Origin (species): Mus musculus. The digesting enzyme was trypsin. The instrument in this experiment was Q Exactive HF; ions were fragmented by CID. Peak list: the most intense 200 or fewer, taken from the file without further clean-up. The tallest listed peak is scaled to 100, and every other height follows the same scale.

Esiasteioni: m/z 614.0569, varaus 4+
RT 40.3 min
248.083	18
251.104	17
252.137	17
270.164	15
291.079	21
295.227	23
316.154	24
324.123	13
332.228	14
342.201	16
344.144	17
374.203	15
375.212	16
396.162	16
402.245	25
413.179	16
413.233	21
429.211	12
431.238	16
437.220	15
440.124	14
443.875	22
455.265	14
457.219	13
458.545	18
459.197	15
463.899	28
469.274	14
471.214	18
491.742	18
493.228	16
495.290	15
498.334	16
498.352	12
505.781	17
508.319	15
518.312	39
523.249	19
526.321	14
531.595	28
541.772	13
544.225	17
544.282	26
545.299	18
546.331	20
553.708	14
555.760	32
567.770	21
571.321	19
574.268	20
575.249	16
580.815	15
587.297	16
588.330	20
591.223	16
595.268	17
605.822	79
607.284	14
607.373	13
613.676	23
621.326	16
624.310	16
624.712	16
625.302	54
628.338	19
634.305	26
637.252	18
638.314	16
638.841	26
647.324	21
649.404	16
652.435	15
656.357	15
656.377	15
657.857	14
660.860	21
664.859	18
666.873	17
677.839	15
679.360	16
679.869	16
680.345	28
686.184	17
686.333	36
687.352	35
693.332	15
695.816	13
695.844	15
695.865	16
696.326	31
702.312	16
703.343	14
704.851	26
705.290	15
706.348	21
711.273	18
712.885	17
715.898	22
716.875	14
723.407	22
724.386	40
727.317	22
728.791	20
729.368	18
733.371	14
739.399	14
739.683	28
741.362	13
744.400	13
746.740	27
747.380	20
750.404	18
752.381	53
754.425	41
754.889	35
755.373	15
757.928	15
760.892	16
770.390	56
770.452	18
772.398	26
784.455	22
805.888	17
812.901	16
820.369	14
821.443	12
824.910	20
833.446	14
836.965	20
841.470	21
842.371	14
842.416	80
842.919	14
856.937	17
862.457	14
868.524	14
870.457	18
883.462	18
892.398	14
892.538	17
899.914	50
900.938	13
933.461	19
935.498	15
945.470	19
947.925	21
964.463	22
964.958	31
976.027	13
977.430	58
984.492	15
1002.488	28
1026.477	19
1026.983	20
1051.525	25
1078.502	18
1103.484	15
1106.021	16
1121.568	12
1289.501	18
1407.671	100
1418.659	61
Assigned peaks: 1407.671 is y11, 842.416 is y13++, 770.390 is b7, 752.381 is b7-H2O, 899.914 is y14++, 964.958 is y15++ 13C, 1051.525 is y8, 964.463 is y15++, 647.324 is y10++, 413.233 is b4, 933.461 is b8, 1078.502 is y17++, 638.314 is y10-H2O++, 760.892 is y12++, 508.319 is b5-H2O, 526.321 is b5, 332.228 is y3, 833.446 is y7, 842.919 is y13++ 13C, 695.816 is y11-NH3++
Leading candidate: ILADLEDYLNELW[Dioxidation]EDKEGKK
P(correct): 25%
Neutral mass: 2452.198 Da